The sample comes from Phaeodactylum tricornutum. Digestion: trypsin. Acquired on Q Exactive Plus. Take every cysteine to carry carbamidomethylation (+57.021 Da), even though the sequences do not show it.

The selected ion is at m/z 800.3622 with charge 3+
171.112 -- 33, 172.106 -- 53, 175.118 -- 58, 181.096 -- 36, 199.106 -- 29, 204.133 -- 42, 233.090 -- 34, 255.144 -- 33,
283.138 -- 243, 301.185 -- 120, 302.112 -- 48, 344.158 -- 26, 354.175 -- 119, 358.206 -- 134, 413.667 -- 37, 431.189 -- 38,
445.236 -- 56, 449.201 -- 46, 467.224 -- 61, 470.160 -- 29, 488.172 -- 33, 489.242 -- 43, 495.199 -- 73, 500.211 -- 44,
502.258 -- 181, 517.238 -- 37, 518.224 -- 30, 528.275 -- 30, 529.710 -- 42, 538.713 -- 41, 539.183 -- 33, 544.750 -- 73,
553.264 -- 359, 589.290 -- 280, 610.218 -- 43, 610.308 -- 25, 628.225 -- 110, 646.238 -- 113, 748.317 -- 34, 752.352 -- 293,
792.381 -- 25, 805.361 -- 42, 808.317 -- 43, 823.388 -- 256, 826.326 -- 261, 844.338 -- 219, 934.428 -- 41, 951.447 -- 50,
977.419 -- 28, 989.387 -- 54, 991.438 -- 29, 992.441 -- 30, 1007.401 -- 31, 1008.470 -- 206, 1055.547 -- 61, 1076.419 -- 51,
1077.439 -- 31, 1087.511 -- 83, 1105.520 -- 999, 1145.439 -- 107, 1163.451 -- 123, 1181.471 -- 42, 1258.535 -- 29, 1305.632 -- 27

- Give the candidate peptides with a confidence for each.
  ASN[Deamidated]GGGGGSPTYSSLPGQAYSGSGPGK (prob. 85%)

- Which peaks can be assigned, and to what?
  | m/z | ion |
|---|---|
| 204.133 | y2 |
| 301.185 | y3 |
| 358.206 | y4 |
| 445.236 | y5 |
| 502.258 | y6 |
| 589.290 | y7 |
| 752.352 | y8 |
| 823.388 | y9 |
| 951.447 | y10 |
| 1008.470 | y11 |
| 1105.520 | y12 |
| 553.264 | y12(2+) |
| 1305.632 | y14 |
| 646.238 | b9 |
| 844.338 | b11 |
| 1007.401 | b12 |
| 1181.471 | b14 |
| 934.428 | y10-NH3 |
| 467.224 | y10-H2O(2+) |
| 991.438 | y11-NH3 |
| 1087.511 | y12-H2O |
| 544.750 | y12-NH3(2+) |
| 628.225 | b9-H2O |
| 826.326 | b11-H2O |
| 989.387 | b12-H2O |
| 1076.419 | b13-H2O |
| 1163.451 | b14-H2O |
| 171.112 | internal PT-CO |
| 181.096 | internal PT-H2O |
| 199.106 | internal PT |
| 283.138 | internal PGQ |
| 354.175 | internal PGQA |
| 449.201 | internal SPTY |
| 517.238 | internal PGQAY |
| 992.441 | y11-NH3 iso1 |

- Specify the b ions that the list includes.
  b9, b11, b12 and b14.

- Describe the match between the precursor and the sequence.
  The calculated m/z comes out at 800.3630, for an error of -1.1 ppm.

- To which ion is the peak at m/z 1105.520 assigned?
  What appears at m/z 1105.520 is y12, namely the last 12 residues (PGQAYSGSGPGK), charge 1+.

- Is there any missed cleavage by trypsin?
  No missed sites.